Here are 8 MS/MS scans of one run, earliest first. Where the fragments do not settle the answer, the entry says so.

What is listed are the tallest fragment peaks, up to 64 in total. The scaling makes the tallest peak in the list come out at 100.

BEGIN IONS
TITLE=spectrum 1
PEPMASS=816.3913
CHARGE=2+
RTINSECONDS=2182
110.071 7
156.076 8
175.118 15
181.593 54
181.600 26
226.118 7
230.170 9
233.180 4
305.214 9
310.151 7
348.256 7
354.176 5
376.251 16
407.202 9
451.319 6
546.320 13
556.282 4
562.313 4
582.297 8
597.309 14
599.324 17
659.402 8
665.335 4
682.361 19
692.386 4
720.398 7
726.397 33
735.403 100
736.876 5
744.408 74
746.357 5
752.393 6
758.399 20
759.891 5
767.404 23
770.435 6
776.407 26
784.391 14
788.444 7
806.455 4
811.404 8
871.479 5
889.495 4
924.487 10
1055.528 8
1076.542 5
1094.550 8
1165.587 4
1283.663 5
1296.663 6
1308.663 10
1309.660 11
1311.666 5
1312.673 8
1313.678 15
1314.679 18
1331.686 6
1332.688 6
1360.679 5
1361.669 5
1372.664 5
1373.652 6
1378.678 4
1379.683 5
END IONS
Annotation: 175.118 [y1 +R]; 599.324 [y5]; 746.357 [y6 +M[Oxidation]]; 376.251 [b1 +[TMTpro]-A]; 582.297 [y5-NH3]; 682.361 [y6-CH4SO]; 811.404 [y7-CH4SO]; 924.487 [y8-CH4SO]; 546.320 [b3-H3PO4]; 659.402 [b4-H3PO4]; 788.444 [b5-H3PO4]; 348.256 [a1]; 767.404 [prec-H3PO4++]; 784.391 [prec-CH4SO++]; 305.214 [cleaved tag]
Proposed peptide: [TMTpro]-AST[Phospho]IEM[Oxidation]PQQAR
Assignment confidence: 0.60
Next best: [TMTpro]-AS[Phospho]TIEM[Oxidation]PQQAR [0.40]

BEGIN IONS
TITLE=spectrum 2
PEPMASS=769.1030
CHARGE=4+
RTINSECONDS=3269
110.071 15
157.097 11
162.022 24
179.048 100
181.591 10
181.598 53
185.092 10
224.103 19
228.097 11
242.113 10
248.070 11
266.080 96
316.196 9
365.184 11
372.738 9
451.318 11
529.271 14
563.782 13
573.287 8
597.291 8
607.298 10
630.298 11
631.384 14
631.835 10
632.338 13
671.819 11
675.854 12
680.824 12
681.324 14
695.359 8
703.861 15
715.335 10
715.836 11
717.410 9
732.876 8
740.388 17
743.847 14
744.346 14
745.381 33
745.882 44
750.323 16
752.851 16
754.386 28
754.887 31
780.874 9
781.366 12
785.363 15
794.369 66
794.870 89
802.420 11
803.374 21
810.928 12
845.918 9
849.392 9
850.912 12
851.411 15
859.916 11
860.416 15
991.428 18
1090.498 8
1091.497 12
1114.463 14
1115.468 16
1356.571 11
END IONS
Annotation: 179.048 [y1 +C[Carbamidomethyl]]; 266.080 [y2 +S]; 1114.463 [y10]; 365.184 [b3++ +[TMTpro]-S[Phospho]RT]; 529.271 [b6++ +LSQ]; 680.824 [b9++ +SSE]; 752.851 [b11++ +SG]; 803.374 [b12++ +T]; 859.916 [b13++ +L]; 248.070 [y2-H2O]; 631.384 [b3-H3PO4]; 316.196 [b3-H3PO4++]; 372.738 [b4-H3PO4++]; 563.782 [b7-H2O++]; 607.298 [b8-H2O++]; 631.835 [b9-H3PO4++]; 671.819 [b9-H2O++]; 715.335 [b10-H2O++]; 703.861 [b11-H3PO4++]; 743.847 [b11-H2O++]; 754.386 [b12-H3PO4++]; 794.369 [b12-H2O++]; 810.928 [b13-H3PO4++]; 850.912 [b13-H2O++]; 851.411 [b13-NH3++]; 157.097 [int(PS-CO)]; 185.092 [int(PS)]; 224.103 [int(PSG-H2O)]; 242.113 [int(PSG)]; 110.071 [Imm-H]; 632.338 [b9-H3PO4++ M+1]; 681.324 [b9++ M+1]; 715.836 [b10-H2O++ M+1]; 744.346 [b11-H2O++ M+1]; 754.887 [b12-H3PO4++ M+1]; 794.870 [b12-H2O++ M+1]; 860.416 [b13++ M+1]; 1115.468 [y10 M+1]
Proposed peptide: [TMTpro]-S[Phospho]RTLSQSSESGTLPSGPPGHTMEVSC[Carbamidomethyl]
Assignment confidence: 0.60
Next best: [TMTpro]-SRT[Phospho]LSQSSESGTLPSGPPGHTMEVSC[Carbamidomethyl] [0.30]

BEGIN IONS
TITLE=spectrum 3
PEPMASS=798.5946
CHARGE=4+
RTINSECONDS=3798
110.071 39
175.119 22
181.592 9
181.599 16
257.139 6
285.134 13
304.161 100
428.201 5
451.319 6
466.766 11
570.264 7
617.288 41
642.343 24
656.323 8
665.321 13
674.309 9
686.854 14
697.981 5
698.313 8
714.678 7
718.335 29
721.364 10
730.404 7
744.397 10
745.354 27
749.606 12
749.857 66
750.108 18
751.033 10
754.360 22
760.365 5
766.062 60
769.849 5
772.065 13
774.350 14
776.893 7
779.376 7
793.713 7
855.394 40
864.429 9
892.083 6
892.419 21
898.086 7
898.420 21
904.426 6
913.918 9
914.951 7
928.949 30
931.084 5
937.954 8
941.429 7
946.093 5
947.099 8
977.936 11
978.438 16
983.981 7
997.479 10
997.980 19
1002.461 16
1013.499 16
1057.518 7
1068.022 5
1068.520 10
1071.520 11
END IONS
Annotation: 175.119 [y1 +R]; 304.161 [y2 +E]; 617.288 [y5 +PTD]; 718.335 [y6 +T]; 855.394 [y7 +H]; 428.201 [y7++]; 1002.461 [y8 +F]; 570.264 [y9++ +H]; 730.404 [b4-H3PO4]; 686.854 [b9-H3PO4++]; 977.936 [b14-H3PO4++]; 110.071 [Imm-H]; 978.438 [b14-H3PO4++ M+1]
Proposed peptide: [TMTpro]-NLS[Phospho]ELEREDS[Phospho]TANEHFHTPTDER
Assignment confidence: 0.65
Next best: [TMTpro]-NLS[Phospho]ELEREDST[Phospho]ANEHFHTPTDER [0.25]

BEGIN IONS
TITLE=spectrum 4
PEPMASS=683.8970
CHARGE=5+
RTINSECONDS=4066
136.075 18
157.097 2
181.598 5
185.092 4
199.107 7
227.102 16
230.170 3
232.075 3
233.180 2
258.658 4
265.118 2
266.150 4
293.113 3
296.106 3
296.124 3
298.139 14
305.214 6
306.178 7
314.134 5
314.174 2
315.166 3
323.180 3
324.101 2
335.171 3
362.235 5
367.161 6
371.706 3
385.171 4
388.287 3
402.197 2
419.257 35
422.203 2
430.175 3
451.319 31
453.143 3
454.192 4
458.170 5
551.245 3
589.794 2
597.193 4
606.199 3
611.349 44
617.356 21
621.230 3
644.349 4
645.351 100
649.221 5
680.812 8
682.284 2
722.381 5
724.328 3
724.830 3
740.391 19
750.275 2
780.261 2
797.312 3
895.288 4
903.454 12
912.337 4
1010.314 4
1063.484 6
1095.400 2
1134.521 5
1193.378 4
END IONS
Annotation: 451.319 [y1 +K[TMTpro]]; 611.349 [y2 +C[Carbamidomethyl]]; 306.178 [y2++]; 740.391 [y3 +E]; 903.454 [y4 +Y]; 1063.484 [y5 +C[Carbamidomethyl]]; 1134.521 [y6 +A]; 680.812 [y8++ +PE]; 362.235 [b1 +[TMTpro]-G]; 419.257 [b2 +G]; 645.351 [b4 +PE]; 722.381 [y3-H2O]; 617.356 [a4]; 199.107 [int(PE-CO)]; 227.102 [int(PE)]; 232.075 [int(AC[Carbamidomethyl])]; 265.118 [int(YE-CO)]; 266.150 [int(PPA)]; 293.113 [int(YE)]; 296.106 [int(C[Carbamidomethyl]Y-CO)]; 298.139 [int(PEA)]; 315.166 [int(NSL)]; 324.101 [int(C[Carbamidomethyl]Y)]; 453.143 [int(C[Carbamidomethyl]YE)]; 458.170 [int(PEAC[Carbamidomethyl])]; 621.230 [int(PEAC[Carbamidomethyl]Y)]; 750.275 [int(PEAC[Carbamidomethyl]YE)]; 136.075 [Imm-Y]; 305.214 [cleaved tag]
Proposed peptide: [TMTpro]-GGPEPPASSEMDDNSLS[Phospho]PEAC[Carbamidomethyl]YEC[Carbamidomethyl]K[TMTpro]
Assignment confidence: 0.25
Next best: [TMTpro]-GGPEPPAS[Phospho]SEMDDNSLSPEAC[Carbamidomethyl]YEC[Carbamidomethyl]K[TMTpro] [0.25]; [TMTpro]-GGPEPPASSEMDDNS[Phospho]LSPEAC[Carbamidomethyl]YEC[Carbamidomethyl]K[TMTpro] [0.20]; [TMTpro]-GGPEPPASS[Phospho]EMDDNSLSPEAC[Carbamidomethyl]YEC[Carbamidomethyl]K[TMTpro] [0.20]

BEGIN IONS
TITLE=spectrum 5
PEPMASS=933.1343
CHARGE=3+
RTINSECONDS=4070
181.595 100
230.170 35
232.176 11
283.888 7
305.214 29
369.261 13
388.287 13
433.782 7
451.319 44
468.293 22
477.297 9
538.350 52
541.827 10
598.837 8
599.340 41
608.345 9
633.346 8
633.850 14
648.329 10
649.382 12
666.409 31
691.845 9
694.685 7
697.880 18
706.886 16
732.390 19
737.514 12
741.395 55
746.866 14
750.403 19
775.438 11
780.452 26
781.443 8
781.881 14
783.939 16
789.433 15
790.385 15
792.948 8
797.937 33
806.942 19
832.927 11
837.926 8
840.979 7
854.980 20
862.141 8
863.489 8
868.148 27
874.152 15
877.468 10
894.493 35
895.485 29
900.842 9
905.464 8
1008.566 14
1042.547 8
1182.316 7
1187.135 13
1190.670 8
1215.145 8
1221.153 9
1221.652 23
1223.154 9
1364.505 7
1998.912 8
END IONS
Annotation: 451.319 [y1 +K[TMTpro]]; 538.350 [y2 +S]; 666.409 [y3 +Q]; 780.452 [y4 +N]; 894.493 [y5 +N]; 737.514 [b1 +[TMTpro]-K[TMTpro]]; 369.261 [b1++]; 433.782 [b2++ +E]; 648.329 [b5++ +S[Phospho]FD]; 691.845 [b6++ +S]; 649.382 [y3-NH3]; 877.468 [y5-NH3]; 468.293 [b3-H3PO4++]; 541.827 [b4-H3PO4++]; 599.340 [b5-H3PO4++]; 706.886 [b7-H3PO4++]; 746.866 [b7-H2O++]; 790.385 [b8-H3PO4++]; 305.214 [cleaved tag]
Proposed peptide: [TMTpro]-K[TMTpro]ES[Phospho]FDSQS[Phospho]LINNQSK[TMTpro]
Assignment confidence: 0.90
Next best: [TMTpro]-K[TMTpro]ES[Phospho]FDS[Phospho]QSLINNQSK[TMTpro] [0.05]

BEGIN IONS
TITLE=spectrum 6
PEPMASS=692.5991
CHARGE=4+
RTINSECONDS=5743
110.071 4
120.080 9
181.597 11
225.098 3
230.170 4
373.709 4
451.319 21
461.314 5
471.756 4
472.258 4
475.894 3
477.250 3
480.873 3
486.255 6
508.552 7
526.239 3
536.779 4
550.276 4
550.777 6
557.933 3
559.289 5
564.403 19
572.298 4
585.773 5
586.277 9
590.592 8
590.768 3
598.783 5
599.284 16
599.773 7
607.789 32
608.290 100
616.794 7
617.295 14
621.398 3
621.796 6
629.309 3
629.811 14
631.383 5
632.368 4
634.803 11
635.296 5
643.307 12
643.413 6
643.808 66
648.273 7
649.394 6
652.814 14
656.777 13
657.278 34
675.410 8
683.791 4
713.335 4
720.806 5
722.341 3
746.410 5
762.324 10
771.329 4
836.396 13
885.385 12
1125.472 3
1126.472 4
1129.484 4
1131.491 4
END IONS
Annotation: 451.319 [y1 +K[TMTpro]]; 564.403 [y2 +L]; 461.314 [b1 +[TMTpro]-R]; 656.777 [b8++]; 720.806 [b10++ +AG]; 480.873 [b10+++]; 771.329 [b11++ +T]; 885.385 [b13++ +LD]; 590.592 [b13+++]; 631.383 [b3-H3PO4]; 746.410 [b4-H3PO4]; 373.709 [b4-H3PO4++]; 550.276 [b7-H3PO4++]; 607.789 [b8-H3PO4++]; 643.307 [b9-H3PO4++]; 722.341 [b11-H3PO4++]; 762.324 [b11-H2O++]; 836.396 [b13-H3PO4++]; 110.071 [Imm-H]; 120.080 [Imm-F]; 550.777 [b7-H3PO4++ M+1]
Proposed peptide: [TMTpro]-RTS[Phospho]DSHEDAGTLDFSSLLK[TMTpro]
Assignment confidence: 0.40
Next best: [TMTpro]-RTSDS[Phospho]HEDAGTLDFSSLLK[TMTpro] [0.40]; [TMTpro]-RT[Phospho]SDSHEDAGTLDFSSLLK[TMTpro] [0.15]

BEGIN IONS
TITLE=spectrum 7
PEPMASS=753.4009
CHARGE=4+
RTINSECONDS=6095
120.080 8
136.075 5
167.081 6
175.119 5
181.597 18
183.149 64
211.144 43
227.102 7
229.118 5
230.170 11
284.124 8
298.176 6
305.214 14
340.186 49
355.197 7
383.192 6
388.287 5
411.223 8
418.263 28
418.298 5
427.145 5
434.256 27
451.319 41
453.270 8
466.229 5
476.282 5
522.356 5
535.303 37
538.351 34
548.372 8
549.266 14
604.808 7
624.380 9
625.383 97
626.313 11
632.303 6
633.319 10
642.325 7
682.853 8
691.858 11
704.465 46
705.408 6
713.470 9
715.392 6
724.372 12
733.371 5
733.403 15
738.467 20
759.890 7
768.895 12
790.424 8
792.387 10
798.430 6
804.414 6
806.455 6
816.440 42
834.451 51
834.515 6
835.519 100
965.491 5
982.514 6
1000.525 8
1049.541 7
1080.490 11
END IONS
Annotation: 451.319 [y1 +K[TMTpro]]; 538.351 [y2 +S]; 625.383 [y3 +S]; 738.467 [y4 +I]; 835.519 [y5 +P]; 418.263 [y5++]; 434.256 [b1 +[TMTpro]-E]; 535.303 [b2 +T]; 733.403 [b4 +PT]; 834.451 [b5 +T]; 715.392 [b4-H2O]; 816.440 [b5-H2O]; 1000.525 [b7-H3PO4]; 1080.490 [b7-H2O]; 705.408 [a4]; 806.455 [a5]; 183.149 [int(PL-CO)]; 211.144 [int(PL)]; 227.102 [int(PE)]; 284.124 [int(PEG)]; 298.176 [int(PIS)]; 340.186 [int(PLE)]; 383.192 [int(PEGV)]; 411.223 [int(APLE)]; 453.270 [int(PLEI)]; 305.214 [cleaved tag]
Proposed peptide: [TMTpro]-ETPTTPS[Phospho]PEGVTAAPLEIPISSK[TMTpro]
Assignment confidence: 0.85

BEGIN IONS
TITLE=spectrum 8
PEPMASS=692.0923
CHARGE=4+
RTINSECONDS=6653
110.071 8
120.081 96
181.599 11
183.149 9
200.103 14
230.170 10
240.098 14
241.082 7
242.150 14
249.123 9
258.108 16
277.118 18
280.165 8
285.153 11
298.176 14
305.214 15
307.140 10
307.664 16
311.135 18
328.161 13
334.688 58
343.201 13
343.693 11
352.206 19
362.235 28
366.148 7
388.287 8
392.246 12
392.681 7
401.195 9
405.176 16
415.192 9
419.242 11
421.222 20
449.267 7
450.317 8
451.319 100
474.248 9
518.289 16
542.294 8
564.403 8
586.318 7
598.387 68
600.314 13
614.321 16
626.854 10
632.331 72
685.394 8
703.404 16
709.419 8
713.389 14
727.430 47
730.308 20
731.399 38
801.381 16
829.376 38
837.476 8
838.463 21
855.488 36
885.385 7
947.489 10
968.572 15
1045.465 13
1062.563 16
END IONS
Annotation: 451.319 [y1 +K[TMTpro]]; 598.387 [y2 +F]; 727.430 [y3 +E]; 855.488 [y4 +Q]; 968.572 [y5 +I]; 362.235 [b1 +[TMTpro]-G]; 449.267 [b2 +S]; 730.308 [b4 +S[Phospho]N]; 829.376 [b5 +V]; 709.419 [y3-H2O]; 837.476 [y4-H2O]; 838.463 [y4-NH3]; 419.242 [y4-H2O++]; 518.289 [b3-H3PO4]; 632.331 [b4-H3PO4]; 731.399 [b5-H3PO4]; 1045.465 [b7-H2O]; 801.381 [a5]; 200.103 [int(QA)]; 240.098 [int(EQ-H2O)]; 242.150 [int(QI)]; 249.123 [int(FE-CO)]; 258.108 [int(EQ)]; 277.118 [int(FE)]; 328.161 [int(QAQ)]; 366.148 [int(FSM)]; 405.176 [int(FEQ)]; 120.081 [Imm-F]; 305.214 [cleaved tag]
Proposed peptide: [TMTpro]-GSS[Phospho]NVFSMFEQAQIQEFK[TMTpro]
Assignment confidence: 0.95

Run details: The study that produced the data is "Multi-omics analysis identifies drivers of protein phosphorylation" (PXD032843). The material is from Mus musculus. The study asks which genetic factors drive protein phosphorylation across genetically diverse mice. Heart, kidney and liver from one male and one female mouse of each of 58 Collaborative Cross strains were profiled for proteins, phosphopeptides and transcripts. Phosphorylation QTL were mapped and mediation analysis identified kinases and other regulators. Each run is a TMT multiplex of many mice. The sample: strain: Collaborative Cross strains (mixed in multiplex); material: heart; treatment: fasted 6 hours; extract: Fe-NTA phosphopeptide enrichment; multiplexed samples: male and female mice of 58 Collaborative Cross strains plus pooled reference. The protease here was trypsin. For these spectra the fragmentation method was HCD.